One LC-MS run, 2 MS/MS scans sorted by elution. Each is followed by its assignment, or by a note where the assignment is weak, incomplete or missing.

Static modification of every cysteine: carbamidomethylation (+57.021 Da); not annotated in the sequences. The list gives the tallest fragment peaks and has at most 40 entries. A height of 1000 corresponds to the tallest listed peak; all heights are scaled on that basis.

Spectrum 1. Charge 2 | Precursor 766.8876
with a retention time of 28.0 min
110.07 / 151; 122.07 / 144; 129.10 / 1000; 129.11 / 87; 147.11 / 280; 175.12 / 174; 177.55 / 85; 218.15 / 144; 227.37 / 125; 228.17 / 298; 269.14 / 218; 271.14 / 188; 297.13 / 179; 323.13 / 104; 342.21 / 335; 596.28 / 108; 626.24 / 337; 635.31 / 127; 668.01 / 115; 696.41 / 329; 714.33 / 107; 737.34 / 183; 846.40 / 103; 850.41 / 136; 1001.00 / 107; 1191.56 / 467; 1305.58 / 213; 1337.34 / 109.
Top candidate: VKNPEDLSAETMAK
Reliability: fair
Alternatives: none in contention
Neutral mass: 1531.761 Da
Fragment assignments: 129.10 y1-H2O, 147.11 y1, 218.15 y2, 228.17 b2, 342.21 b3, 596.28 y11++, 737.34 y7, 1191.56 y11, 1305.58 y12

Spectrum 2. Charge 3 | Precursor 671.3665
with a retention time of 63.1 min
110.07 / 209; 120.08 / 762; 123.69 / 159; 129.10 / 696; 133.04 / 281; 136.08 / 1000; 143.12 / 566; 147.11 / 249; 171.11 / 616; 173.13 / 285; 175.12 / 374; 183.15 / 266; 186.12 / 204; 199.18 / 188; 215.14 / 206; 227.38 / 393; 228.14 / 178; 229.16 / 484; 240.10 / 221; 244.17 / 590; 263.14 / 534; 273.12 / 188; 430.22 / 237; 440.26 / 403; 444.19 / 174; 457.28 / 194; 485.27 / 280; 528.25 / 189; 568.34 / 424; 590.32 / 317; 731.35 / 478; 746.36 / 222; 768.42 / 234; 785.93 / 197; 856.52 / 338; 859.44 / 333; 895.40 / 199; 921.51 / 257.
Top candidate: no reliable match
Neutral mass: 2011.078 Da

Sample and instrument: Source species: Homo sapiens. The study asks how LAMP2A, whose levels decline with aging, affects endosomal maturation, the protein content of endosomes and the exosome pathway in retinal pigment epithelial cells. Wild-type and knockout ARPE-19 cells were compared by label-free proteomics of small extracellular vesicles, early endosomes and late endosomes. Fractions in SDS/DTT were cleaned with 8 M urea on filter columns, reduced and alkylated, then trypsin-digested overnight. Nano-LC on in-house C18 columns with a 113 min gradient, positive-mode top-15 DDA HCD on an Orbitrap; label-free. Conditions of this sample: strain: ARPE-19; material: small extracellular vesicles. Digest: trypsin. The peptides were measured on Q Exactive HF.